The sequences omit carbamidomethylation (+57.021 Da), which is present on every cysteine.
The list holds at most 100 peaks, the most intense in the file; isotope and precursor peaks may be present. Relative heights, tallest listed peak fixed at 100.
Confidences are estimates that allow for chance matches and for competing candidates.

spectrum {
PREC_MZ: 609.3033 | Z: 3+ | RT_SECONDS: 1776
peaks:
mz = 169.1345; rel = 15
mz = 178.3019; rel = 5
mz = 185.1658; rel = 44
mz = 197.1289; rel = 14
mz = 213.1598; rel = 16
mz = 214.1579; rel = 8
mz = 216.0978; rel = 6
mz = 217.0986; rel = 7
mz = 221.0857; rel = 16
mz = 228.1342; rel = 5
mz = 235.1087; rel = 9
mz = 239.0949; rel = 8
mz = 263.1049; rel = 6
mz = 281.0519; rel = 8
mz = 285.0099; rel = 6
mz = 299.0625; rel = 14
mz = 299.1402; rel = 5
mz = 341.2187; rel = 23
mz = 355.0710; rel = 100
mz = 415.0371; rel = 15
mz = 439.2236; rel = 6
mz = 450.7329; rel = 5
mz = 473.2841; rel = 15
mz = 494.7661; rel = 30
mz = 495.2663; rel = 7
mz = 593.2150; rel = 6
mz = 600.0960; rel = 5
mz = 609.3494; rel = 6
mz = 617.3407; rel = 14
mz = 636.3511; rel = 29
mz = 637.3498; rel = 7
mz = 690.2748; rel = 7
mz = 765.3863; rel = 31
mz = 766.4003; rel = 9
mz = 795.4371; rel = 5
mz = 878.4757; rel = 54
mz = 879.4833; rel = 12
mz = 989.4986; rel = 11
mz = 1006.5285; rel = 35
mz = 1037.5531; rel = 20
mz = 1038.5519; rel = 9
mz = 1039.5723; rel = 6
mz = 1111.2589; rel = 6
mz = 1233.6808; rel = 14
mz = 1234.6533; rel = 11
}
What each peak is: 1037.55 (y8); 617.34 (y10^2); 1233.68 (y10); 1038.55 (y8 13C); 235.11 (a2); 690.27 (b6); 439.22 (y3); 263.10 (b2); 593.22 (b5); 795.44 (y6)
Best candidate: FDDTNPVLEDIKYEK (90%)
Theoretical neutral mass: 1824.8782 Da | Intensity explained: 14% | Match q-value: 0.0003 | Precursor neutral mass: 1824.888 Da | Stretches of unproven order: F1-D2, D3-N5, L8-E9, D10-K12, Y13-K15
Apparently also in the isolation window: LVQIEYALNR (2+, m/z 609.85): 213.16 (b2); 341.22 (b3); 473.28 (y4); 636.35 (y5); 878.48 (y7)

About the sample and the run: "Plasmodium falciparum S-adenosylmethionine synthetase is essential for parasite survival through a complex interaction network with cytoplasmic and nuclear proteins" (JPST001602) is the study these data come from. Conditions of this sample: organism: Plasmodium falciparum; strain: NF54; extract: streptavidin pull-down of biotinylated proteins; method: nanoLC-MS/MS Orbitrap Exploris 480 DDA positive mode. Digestion enzyme: trypsin. Fragment ions were generated by HCD.